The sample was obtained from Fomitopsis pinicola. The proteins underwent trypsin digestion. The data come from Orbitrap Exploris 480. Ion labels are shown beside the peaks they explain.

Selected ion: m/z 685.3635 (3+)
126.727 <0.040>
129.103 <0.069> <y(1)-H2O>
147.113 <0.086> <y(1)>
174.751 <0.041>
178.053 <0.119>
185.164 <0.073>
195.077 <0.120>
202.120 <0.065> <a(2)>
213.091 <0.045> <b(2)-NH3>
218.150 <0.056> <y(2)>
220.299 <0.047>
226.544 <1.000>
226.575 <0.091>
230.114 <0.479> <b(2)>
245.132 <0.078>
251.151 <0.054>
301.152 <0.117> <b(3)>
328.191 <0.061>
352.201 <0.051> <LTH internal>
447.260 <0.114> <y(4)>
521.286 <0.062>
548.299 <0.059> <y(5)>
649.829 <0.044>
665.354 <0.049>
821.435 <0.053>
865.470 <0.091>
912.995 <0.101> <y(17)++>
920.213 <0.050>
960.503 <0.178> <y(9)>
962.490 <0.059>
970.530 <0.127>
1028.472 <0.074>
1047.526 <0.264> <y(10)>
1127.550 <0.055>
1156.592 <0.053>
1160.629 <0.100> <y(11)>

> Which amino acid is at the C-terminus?
That is lysine (K).

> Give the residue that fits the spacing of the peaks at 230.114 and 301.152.
A residue mass of 71.037, that of alanine (A), matches the observed gap of 71.038.

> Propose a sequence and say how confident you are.
TQALELTHLSPTDVTTQAK
Match probability: 99%

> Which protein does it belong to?
MPN domain-containing protein (FOMPIDRAFT_1051464, S8DZL4, Fomitopsis schrenkii), residues 2185 to 2203.

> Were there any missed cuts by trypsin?
No missed cleavages.

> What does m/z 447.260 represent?
At m/z 447.260 the ion is y(4), which denotes the last 4 residues (TQAK), charge 1+.

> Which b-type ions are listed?
b2 and b3.